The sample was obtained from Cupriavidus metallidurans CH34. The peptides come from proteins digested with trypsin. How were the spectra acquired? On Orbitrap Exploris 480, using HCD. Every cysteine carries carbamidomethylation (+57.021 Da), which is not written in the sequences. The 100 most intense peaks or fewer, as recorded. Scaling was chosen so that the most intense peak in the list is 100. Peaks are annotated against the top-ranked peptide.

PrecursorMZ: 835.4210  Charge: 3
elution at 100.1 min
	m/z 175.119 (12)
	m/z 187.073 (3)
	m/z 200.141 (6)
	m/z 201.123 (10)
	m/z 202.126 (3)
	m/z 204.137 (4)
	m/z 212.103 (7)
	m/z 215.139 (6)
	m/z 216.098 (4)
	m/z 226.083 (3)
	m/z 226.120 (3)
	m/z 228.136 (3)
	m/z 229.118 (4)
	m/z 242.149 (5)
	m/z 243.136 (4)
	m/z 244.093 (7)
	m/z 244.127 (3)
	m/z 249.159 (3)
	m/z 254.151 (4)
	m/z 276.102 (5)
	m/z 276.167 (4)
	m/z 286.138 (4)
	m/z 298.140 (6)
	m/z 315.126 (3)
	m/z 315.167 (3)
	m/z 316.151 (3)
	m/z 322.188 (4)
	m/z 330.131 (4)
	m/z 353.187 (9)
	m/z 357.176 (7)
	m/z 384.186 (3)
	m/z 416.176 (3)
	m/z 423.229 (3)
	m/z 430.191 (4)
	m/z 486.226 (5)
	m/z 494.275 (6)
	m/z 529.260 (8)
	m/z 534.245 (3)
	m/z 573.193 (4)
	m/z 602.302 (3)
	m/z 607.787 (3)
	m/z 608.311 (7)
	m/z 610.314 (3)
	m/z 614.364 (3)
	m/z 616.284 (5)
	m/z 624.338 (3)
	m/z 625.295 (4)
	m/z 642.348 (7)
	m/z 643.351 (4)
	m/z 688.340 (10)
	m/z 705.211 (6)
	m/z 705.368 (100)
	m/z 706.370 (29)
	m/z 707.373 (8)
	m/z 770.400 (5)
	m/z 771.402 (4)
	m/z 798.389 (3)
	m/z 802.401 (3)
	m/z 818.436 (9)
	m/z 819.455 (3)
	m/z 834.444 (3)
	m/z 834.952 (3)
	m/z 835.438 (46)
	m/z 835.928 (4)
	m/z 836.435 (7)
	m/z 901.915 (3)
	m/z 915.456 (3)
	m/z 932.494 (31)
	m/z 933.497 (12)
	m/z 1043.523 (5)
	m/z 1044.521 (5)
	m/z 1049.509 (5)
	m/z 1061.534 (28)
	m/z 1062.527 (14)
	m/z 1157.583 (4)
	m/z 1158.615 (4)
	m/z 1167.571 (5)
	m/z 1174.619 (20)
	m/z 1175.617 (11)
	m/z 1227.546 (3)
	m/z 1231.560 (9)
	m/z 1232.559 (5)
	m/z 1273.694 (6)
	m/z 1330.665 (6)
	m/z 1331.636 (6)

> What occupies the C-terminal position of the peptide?
Arginine, i.e. R.

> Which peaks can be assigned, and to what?
y1: 175.119
y2: 322.188
y3: 423.229
y4: 494.275
y5: 608.311
y6: 705.368
y6 2+: 353.187
y7: 818.436
y8: 932.494
y9: 1061.534
y10: 1174.619
y11: 1273.694
b2: 200.141
b3: 315.167
b4: 430.191
b5: 529.260
b6: 642.348
b7: 770.400
b11: 1231.560
b11 2+: 616.284
y6-NH3: 688.340
y8-NH3: 915.456
y9-H2O: 1043.523
y9-NH3: 1044.521
y10-NH3: 1157.583
b3-NH3: 298.140
b6-H2O: 624.338
GE internal: 187.073
EV-CO internal: 201.123
PN internal: 212.103
LE-CO internal: 215.139
EN-CO internal: 216.098
EN-H2O internal: 226.083
NL internal: 228.136
EV internal: 229.118
IQ internal: 242.149
LE internal: 243.136
EN internal: 244.093
KD internal: 244.127
QM(ox) internal: 276.102
GEV internal: 286.138
DDV internal: 330.131
LEN internal: 357.176
PNAT internal: 384.186
EV-CO internal isotope: 202.126
b6 isotope: 643.351
y6 isotope: 706.370
y6 2nd isotope: 707.373
b7 isotope: 771.402
y8 isotope: 933.497
y10 isotope: 1175.617
b11 isotope: 1232.559

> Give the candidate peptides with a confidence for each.
* AKDDVIQM(ox)QGEVLENLPNATFR [99%]

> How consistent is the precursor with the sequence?
The theoretical m/z is 835.4198, which gives an error of +1.4 ppm.

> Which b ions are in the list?
b2, b3, b4, b5, b6, b7 and b11.

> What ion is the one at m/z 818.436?
The signal at m/z 818.436 corresponds to y7, namely the last 7 residues (LPNATFR), charge 1+.

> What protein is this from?
Translation initiation factor IF-1 2 (infA2, Q1LI58), residues 2 to 23.